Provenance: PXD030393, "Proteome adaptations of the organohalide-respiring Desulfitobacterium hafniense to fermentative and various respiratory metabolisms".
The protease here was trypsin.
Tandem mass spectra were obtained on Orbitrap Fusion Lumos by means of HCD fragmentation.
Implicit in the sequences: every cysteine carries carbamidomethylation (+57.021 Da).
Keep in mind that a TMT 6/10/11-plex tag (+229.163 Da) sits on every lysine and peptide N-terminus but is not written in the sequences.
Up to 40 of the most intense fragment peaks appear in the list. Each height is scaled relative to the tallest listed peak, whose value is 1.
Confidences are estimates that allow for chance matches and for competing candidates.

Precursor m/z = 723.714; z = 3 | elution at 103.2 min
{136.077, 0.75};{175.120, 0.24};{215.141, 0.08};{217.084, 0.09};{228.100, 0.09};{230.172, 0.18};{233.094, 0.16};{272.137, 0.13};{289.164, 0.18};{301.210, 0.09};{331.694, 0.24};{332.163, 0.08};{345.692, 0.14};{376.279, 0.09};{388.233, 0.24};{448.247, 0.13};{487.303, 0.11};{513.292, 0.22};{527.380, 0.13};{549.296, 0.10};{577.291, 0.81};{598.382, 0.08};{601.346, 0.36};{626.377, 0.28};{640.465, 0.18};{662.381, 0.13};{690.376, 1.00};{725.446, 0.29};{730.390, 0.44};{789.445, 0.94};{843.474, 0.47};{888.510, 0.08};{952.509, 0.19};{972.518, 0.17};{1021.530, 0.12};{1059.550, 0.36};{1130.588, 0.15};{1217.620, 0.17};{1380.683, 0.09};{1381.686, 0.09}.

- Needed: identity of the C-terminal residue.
  Arginine, i.e. R.

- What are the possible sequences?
  AM[+15.9949]EIVYSASELENVVNR (very high, 99%)

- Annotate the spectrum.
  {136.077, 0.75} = immonium Y;{175.120, 0.24} = y1;{215.141, 0.08} = unknown;{217.084, 0.09} = int SE;{228.100, 0.09} = unknown;{230.172, 0.18} = intact tag;{233.094, 0.16} = unknown;{272.137, 0.13} = y2-NH3;{289.164, 0.18} = y2;{301.210, 0.09} = b1;{331.694, 0.24} = unknown;{332.163, 0.08} = unknown;{345.692, 0.14} = unknown;{376.279, 0.09} = unknown;{388.233, 0.24} = y3;{448.247, 0.13} = b2;{487.303, 0.11} = y4;{513.292, 0.22} = b3-CH4SO;{527.380, 0.13} = unknown;{549.296, 0.10} = a3;{577.291, 0.81} = b3;{598.382, 0.08} = unknown;{601.346, 0.36} = y5;{626.377, 0.28} = b4-CH4SO;{640.465, 0.18} = unknown;{662.381, 0.13} = a4;{690.376, 1.00} = b4;{725.446, 0.29} = b5-CH4SO;{730.390, 0.44} = y6;{789.445, 0.94} = b5;{843.474, 0.47} = y7;{888.510, 0.08} = b6-CH4SO;{952.509, 0.19} = b6;{972.518, 0.17} = y8;{1021.530, 0.12} = b7-H2O;{1059.550, 0.36} = y9;{1130.588, 0.15} = y10;{1217.620, 0.17} = y11;{1380.683, 0.09} = y12;{1381.686, 0.09} = y12 13C.

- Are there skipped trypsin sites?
  None present.

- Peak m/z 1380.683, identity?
  m/z 1380.683 is y12: the last 12 residues (YSASELENVVNR), charge 1+.